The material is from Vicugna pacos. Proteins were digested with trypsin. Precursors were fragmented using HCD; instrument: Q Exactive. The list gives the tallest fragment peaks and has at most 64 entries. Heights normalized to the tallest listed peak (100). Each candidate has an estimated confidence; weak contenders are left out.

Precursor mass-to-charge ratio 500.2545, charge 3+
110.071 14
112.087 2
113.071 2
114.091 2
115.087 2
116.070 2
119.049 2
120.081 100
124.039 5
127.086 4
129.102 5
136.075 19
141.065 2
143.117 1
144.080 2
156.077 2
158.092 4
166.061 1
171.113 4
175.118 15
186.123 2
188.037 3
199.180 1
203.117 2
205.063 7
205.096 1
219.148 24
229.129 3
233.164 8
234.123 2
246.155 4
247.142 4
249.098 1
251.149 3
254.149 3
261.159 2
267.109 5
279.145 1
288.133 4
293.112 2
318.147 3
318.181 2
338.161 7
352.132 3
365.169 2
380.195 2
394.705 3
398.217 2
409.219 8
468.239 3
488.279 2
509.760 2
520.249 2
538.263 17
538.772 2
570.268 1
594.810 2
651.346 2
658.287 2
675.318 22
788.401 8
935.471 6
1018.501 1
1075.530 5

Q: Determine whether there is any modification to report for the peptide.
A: Yes; oxidation on M5.

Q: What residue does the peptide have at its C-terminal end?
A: Arginine (R)

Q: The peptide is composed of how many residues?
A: 12 residues.

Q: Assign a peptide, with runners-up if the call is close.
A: VFLGM[Oxidation]FLHEYAR
ID confidence: 99%

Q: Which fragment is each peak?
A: imm. F 120.081; a2 219.148; y5 675.318; imm. Y 136.075; y4 538.263; y1 175.118; imm. H 110.071; int. FL-28 233.164; y6 788.401; y3 409.219; y5^2 338.161; int. GM[Oxidation] 205.063; y7 935.471; int. HE 267.109; y9-64 1075.530; b2 247.142; y1-17 158.092; y2 246.155; int. LG 171.113; int. LH 251.149; int. GM[Oxidation]F 352.132; int. LGM[Oxidation] 318.147; y7^2 468.239; y6^2 394.705; int. FL 261.159; int. FLG 318.181; imm. R-17 112.087; int. EY 293.112; y4-18 520.249; int. FLH 398.217; y5-17 658.287; int. HE-18 249.098; y9^2 570.268; int. LG-28 143.117; y8-64 1018.501

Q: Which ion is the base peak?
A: The ion at m/z 120.081 is imm. F, corresponding to the immonium ion of phenylalanine.

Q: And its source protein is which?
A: Albumin (ALB, A0A6I9IHM8), residues 348 to 359.

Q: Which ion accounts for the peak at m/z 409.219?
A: It is y3 at m/z 409.219: the last 3 residues (YAR), charge 1+.

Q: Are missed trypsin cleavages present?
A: It has none.